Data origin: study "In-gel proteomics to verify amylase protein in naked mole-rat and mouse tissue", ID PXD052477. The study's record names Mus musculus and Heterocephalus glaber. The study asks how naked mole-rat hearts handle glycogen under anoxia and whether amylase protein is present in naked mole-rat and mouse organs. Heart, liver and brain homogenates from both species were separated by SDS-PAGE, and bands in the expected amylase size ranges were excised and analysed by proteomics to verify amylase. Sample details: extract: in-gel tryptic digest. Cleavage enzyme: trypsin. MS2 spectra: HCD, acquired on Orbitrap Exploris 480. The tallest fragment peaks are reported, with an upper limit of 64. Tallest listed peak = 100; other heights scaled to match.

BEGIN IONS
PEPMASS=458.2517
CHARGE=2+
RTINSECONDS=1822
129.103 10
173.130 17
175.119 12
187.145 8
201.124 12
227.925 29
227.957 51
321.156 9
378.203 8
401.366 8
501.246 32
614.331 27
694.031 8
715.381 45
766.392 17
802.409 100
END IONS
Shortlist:
  ISTLYYR, confident, 99%
Modified residues: none
Formula: C43H66N10O12
Calculated mass: 914.4862 Da
Matched intensity: 67%
Backbone bonds with an ion: 5 of 6
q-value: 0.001
Precursor neutral mass: 914.489 Da
Assigned peaks:
173.13: a2
175.12: y1
201.12: b2
321.16: y2-17
378.20: int. TLY
501.25: y3
614.33: y4
715.38: y5
802.41: y6